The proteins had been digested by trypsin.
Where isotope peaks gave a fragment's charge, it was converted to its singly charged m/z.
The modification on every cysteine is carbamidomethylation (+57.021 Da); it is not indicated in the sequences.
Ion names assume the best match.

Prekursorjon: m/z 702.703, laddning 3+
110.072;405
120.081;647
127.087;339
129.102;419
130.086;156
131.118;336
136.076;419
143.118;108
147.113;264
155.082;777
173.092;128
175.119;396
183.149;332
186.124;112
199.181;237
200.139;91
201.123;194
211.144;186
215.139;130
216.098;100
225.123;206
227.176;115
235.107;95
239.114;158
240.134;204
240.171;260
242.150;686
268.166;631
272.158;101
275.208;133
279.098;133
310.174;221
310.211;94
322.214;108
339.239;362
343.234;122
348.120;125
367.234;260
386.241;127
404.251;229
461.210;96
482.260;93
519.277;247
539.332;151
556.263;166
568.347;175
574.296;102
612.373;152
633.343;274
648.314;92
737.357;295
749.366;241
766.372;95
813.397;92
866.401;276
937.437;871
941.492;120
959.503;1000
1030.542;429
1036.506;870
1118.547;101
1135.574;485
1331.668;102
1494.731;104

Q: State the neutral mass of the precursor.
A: 2105.087 Da [(m/z − 1.00728) × 3].

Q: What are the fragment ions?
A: y1 +K = 147.11, y2 +K = 275.21, y3 +E = 404.25, y4 +N[Deamidated] = 519.28, y5 +E = 648.31, y6 +T = 749.37, y8 +PL = 959.50, y9 +A = 1030.54, y12 +DSV = 1331.67, y13 +Y = 1494.73, b2 +IQ = 242.15, b6 = 612.37, y1-H2O = 129.10, y1-NH3 = 130.09, y3-H2O = 386.24, y8-H2O = 941.49, b2-NH3 = 225.12, b5-NH3 = 482.26, VAP internal = 268.17, TGI internal = 272.16, PLTEN[Deamidated] internal = 556.26, Y immonium = 136.08

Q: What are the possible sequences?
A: IQVTGIYDSVAPLTEN[Deamidated]EKK (confidence 99%)